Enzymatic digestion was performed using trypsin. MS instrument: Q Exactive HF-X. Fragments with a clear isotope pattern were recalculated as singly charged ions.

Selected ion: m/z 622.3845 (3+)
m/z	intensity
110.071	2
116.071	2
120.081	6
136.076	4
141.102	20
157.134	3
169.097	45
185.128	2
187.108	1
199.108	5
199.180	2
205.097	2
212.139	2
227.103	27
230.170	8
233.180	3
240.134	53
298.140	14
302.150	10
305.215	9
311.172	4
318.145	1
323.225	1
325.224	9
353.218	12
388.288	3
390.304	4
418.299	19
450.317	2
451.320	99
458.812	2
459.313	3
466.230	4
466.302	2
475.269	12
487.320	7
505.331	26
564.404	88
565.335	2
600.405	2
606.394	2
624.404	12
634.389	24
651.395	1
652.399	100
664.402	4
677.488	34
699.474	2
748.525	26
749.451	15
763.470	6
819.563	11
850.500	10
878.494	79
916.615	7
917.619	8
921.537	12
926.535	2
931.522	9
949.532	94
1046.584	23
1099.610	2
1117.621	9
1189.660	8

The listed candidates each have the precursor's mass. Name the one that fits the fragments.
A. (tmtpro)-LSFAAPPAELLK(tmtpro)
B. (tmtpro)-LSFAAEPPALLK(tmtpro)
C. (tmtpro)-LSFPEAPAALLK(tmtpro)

(tmtpro)-LSFPEAPAALLK(tmtpro), listed as C. Ion matches (b and y): 6 for A, 8 for B and 15 for C.

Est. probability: 0.99
Labelled peaks: 120.081: imm. F | 141.102: int(AP-CO) | 157.134: int(AL-CO) | 169.097: int(AP) | 185.128: int(AL) | 199.108: int(PE-CO) | 227.103: int(PE) | 240.134: int(APA) | 298.140: int(PEA) | 305.215: tag ion | 311.172: int(APAA) | 353.218: int(PAAL) | 390.304: a1 | 418.299: b1 | 451.320: y1 | 458.812: y6++ | 459.313: y6++ 13C | 466.230: int(PEAPA) | 466.302: int(PAALL) | 487.320: b2-H2O | 505.331: b2 | 564.404: y2 | 624.404: a3 | 634.389: b3-H2O | 652.399: b3 | 677.488: y3 | 748.525: y4 | 749.451: b4 | 819.563: y5 | 850.500: a5 | 878.494: b5 | 916.615: y6 | 921.537: a6 | 931.522: b6-H2O | 949.532: b6 | 1046.584: b7 | 1099.610: b8-H2O | 1117.621: b8